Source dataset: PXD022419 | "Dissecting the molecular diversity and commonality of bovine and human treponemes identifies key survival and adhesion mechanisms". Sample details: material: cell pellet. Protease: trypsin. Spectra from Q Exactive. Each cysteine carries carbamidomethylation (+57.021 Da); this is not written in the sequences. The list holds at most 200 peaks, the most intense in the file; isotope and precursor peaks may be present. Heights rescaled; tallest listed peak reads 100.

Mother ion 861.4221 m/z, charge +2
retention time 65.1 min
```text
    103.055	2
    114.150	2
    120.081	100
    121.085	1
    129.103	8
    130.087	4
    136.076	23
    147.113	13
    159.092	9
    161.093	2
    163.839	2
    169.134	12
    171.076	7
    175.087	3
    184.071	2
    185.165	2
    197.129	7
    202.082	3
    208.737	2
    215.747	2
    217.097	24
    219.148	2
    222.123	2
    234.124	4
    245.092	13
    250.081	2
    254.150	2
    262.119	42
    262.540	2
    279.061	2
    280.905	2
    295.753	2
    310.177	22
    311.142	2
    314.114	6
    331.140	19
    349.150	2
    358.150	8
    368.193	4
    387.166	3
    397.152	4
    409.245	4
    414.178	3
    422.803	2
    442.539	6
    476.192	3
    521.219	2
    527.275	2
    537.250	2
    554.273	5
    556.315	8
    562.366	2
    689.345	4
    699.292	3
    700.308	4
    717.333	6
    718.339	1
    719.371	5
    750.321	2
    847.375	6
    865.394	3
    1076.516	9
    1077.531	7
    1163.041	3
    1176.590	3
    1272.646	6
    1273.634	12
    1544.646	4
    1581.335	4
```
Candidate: FNSTPVGNWYFVYK
How sure: almost certain
Also possible: none found
Modifications: none
Elemental formula: C85H112N18O21
Theoretical neutral mass: 1720.8249 Da
Share of listed intensity explained: 70%
From protein: Lipoprotein (HMPREF9195_00441, A0AA87TFQ0)
Location: 159-172
Order not shown by the fragments: F1-N2, P5-V6, G7-W9
Annotation:
* 120.081 = imm F
* 121.085 = imm F isotope
* 129.103 = y1-18
* 130.087 = y1-17
* 136.076 = imm Y
* 147.113 = y1
* 159.092 = imm W
* 169.134 = int(PV-28)
* 184.071 = int(NS-18)
* 197.129 = int(PV)
* 202.082 = int(NS)
* 234.124 = a2
* 245.092 = b2-17
* 254.150 = int(PVG)
* 262.119 = b2
* 310.177 = y2
* 311.142 = int(YF)
* 331.140 = b3-18
* 349.150 = b3
* 358.150 = int(GNW)
* 368.193 = int(PVGN)
* 409.245 = y3
* 521.219 = int(GNWY)
* 554.273 = int(PVGNW)
* 556.315 = y4
* 717.333 = int(PVGNWY)
* 718.339 = int(PVGNWY) isotope
* 719.371 = y5
* 1076.516 = y8
* 1272.646 = y10